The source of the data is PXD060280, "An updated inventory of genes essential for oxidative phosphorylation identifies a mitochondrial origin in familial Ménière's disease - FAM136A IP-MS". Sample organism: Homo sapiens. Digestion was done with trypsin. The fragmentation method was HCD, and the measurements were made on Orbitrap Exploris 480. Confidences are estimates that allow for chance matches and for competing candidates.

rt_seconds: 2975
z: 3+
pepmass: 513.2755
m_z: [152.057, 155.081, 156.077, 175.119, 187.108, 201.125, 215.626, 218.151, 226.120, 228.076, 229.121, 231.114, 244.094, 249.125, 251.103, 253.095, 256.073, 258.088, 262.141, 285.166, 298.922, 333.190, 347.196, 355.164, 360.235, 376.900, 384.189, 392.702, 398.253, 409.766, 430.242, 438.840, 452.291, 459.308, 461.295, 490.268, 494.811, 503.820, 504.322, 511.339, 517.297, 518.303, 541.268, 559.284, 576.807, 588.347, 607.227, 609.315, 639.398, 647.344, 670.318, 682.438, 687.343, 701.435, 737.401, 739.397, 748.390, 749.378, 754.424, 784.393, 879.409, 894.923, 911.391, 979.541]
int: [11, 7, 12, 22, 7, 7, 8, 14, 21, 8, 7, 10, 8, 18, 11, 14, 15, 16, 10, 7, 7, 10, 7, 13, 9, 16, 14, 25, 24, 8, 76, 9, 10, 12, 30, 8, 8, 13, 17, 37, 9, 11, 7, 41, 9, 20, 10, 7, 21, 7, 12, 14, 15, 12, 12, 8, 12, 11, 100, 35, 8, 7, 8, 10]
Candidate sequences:
1. RQLLQDPQEPSAR - confident
Chemical formula: C64H108N22O22
Calculated mass: 1536.8009 Da
Error: +2.5 ppm
Intensity explained: 53%
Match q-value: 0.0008
Observed mass: 1536.805 Da
Stretches of unproven order: R1-Q2, S11-A12
Assignments: 175.119 (y1) | 215.626 (y4++) | 226.120 (internal PQ) | 244.094 (internal QD) | 285.166 (b2) | 333.190 (y3) | 355.164 (internal PQE) | 384.189 (y7-NH3++) | 392.702 (y7++) | 398.253 (b3) | 430.242 (y4) | 490.268 (b8++) | 511.339 (b4) | 541.268 (y5-H2O) | 559.284 (y5) | 639.398 (b5) | 670.318 (y6-NH3) | 687.343 (y6) | 737.401 (b6-NH3) | 754.424 (b6) | 784.393 (y7) | 979.541 (b8)